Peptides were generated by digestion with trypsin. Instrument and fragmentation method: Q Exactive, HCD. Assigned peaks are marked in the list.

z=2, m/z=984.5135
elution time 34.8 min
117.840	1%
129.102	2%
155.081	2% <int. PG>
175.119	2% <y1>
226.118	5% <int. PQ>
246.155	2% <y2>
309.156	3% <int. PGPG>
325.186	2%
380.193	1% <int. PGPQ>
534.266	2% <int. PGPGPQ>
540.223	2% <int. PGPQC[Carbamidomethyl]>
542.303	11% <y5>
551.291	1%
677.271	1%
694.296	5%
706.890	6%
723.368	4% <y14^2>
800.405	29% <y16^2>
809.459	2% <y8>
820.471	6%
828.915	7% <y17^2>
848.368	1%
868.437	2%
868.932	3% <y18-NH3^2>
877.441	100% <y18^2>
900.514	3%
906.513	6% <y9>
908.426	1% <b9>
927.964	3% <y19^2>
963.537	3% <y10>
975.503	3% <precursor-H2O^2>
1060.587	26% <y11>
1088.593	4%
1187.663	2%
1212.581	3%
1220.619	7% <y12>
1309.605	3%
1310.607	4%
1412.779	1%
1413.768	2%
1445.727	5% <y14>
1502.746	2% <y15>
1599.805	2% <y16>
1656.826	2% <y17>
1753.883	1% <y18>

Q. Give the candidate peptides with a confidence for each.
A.
- LTPGPGPQC[Carbamidomethyl]PGPPGLPAQAR (very strong, 99%)